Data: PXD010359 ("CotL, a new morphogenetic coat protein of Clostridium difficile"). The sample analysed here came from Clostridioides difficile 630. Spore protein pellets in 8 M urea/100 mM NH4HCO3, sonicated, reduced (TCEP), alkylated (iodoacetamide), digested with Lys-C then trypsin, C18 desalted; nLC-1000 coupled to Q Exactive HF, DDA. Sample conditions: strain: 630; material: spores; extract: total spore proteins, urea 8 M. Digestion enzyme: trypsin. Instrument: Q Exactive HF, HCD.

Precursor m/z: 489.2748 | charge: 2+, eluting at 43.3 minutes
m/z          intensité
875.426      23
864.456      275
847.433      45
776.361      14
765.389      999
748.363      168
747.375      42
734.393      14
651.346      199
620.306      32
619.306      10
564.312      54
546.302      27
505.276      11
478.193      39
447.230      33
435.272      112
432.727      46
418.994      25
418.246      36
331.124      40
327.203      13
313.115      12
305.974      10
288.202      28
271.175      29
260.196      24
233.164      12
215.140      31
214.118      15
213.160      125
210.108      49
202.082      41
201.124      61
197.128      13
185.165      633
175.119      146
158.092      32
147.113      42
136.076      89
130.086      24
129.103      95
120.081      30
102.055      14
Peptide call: IVNSEFIR (99%)
Modified residues: none | Molecular formula: C44H72N12O13 | Calculated monoisotopic mass: 976.5342 Da | Precursor mass error: +0.9 ppm | Share of listed intensity explained: 83% | Backbone bonds with an ion: 7 of 7 | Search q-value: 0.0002 | Observed mass: 976.535 Da
Fragment annotation:
m/z 175.119: y1
m/z 288.202: y2
m/z 435.272: y3
m/z 564.312: y4
m/z 651.346: y5
m/z 765.389: y6
m/z 864.456: y7
m/z 213.160: b2
m/z 327.203: b3
m/z 158.092: y1-NH3
m/z 271.175: y2-NH3
m/z 418.246: y3-NH3
m/z 546.302: y4-H2O
m/z 747.375: y6-H2O
m/z 748.363: y6-NH3
m/z 847.433: y7-NH3
m/z 185.165: a2
m/z 202.082: NS internal
m/z 214.118: VN internal
m/z 313.115: NSE-H2O internal
m/z 331.124: NSE internal
m/z 478.193: NSEF internal
m/z 102.055: immonium E
m/z 120.081: immonium F